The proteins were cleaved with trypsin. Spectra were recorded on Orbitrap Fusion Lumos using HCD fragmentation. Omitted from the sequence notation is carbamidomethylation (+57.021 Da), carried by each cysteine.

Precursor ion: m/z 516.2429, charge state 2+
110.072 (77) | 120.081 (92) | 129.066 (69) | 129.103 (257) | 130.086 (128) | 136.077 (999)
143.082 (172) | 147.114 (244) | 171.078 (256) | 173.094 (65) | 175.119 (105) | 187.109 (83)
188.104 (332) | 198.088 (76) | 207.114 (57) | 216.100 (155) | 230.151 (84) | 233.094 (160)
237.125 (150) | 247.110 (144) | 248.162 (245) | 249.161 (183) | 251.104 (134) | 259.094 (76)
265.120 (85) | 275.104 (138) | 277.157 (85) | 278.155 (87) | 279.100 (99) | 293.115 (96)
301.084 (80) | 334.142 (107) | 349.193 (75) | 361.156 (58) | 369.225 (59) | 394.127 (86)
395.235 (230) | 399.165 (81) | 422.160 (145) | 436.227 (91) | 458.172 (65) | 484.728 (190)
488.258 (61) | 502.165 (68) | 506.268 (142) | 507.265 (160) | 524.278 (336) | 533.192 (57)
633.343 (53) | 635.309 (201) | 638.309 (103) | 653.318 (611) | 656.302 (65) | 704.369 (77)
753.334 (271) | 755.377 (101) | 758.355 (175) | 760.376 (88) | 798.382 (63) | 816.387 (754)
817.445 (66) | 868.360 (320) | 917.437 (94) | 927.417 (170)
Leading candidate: NTYEEFTK
ID confidence: 99%
Lower-ranked matches: none
Error: +10.2 ppm; Bond coverage: 7 of 7; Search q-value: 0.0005; Measured neutral mass: 1030.471 Da; Order not shown by the fragments: none
Marked peaks:
110.072 (77) <?> | 120.081 (92) <immonium F> | 129.066 (69) <?> | 129.103 (257) <y1-H2O+> | 130.086 (128) <y1-NH3+> | 136.077 (999) <immonium Y>
143.082 (172) <?> | 147.114 (244) <y1+> | 171.078 (256) <?> | 173.094 (65) <?> | 175.119 (105) <?> | 187.109 (83) <?>
188.104 (332) <a2+> | 198.088 (76) <b2-H2O+> | 207.114 (57) <?> | 216.100 (155) <b2+> | 230.151 (84) <y2-H2O+> | 233.094 (160) <?>
237.125 (150) <internal-TY-CO> | 247.110 (144) <internal-TY-H2O> | 248.162 (245) <y2+> | 249.161 (183) <?> | 251.104 (134) <?> | 259.094 (76) <internal-EE>
265.120 (85) <internal-TY> | 275.104 (138) <internal-YE-H2O> | 277.157 (85) <?> | 278.155 (87) <?> | 279.100 (99) <?> | 293.115 (96) <internal-YE>
301.084 (80) <?> | 334.142 (107) <?> | 349.193 (75) <?> | 361.156 (58) <b3-H2O+> | 369.225 (59) <?> | 394.127 (86) <?>
395.235 (230) <y3+> | 399.165 (81) <?> | 422.160 (145) <internal-YEE> | 436.227 (91) <?> | 458.172 (65) <?> | 484.728 (190) <?>
488.258 (61) <?> | 502.165 (68) <?> | 506.268 (142) <y4-H2O+> | 507.265 (160) <?> | 524.278 (336) <y4+> | 533.192 (57) <?>
633.343 (53) <?> | 635.309 (201) <y5-H2O+> | 638.309 (103) <?> | 653.318 (611) <y5+> | 656.302 (65) <?> | 704.369 (77) <?>
753.334 (271) <?> | 755.377 (101) <?> | 758.355 (175) <?> | 760.376 (88) <?> | 798.382 (63) <y6-H2O+> | 816.387 (754) <y6+>
817.445 (66) <?> | 868.360 (320) <?> | 917.437 (94) <y7+> | 927.417 (170) <?>